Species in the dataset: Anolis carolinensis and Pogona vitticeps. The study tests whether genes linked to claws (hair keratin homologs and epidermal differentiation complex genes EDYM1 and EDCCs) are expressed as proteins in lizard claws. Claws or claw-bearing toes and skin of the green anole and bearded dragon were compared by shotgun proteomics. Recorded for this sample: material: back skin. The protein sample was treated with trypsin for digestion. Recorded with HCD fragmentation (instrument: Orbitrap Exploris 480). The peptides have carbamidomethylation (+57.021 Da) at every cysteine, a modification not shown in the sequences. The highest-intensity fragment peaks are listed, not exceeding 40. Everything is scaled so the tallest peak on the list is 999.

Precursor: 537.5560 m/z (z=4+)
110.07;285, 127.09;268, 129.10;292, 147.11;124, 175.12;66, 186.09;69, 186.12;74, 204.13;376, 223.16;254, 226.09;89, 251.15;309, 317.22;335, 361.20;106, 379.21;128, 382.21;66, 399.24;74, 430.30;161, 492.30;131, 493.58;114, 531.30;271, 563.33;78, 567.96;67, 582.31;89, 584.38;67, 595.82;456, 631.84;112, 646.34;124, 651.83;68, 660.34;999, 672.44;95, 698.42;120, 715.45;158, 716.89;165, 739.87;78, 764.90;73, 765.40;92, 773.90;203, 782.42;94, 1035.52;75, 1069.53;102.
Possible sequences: {"HLQLAIRNDEELNK[Carbamyl]LLGK": "90%"}
Theoretical neutral mass: 2146.1859 Da
Precursor mass error: +4.2 ppm
Share of listed intensity explained: 78%
Bond coverage: 13 of 17
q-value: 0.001
Observed mass: 2146.195 Da
Order taken from the database: H1-L2, I6-D9
Labelled peaks: imm. H (110.07), y1-H2O (129.10), y1 (147.11), y2-H2O (186.12), y2 (204.13), a2 (223.16), b2 (251.15), y3 (317.22), b3-H2O (361.20), b3 (379.21), internal-LNK[Carbamyl] (399.24), y4 (430.30), b4 (492.30), b9++ (531.30), b5 (563.33), y5-NH3 (584.38), b10++ (595.82), b11-NH3++ (651.83), b11++ (660.34), y6-NH3 (698.42), y6 (715.45), b12++ (716.89), b13-H2O++ (764.90), b13-NH3++ (765.40), b13++ (773.90)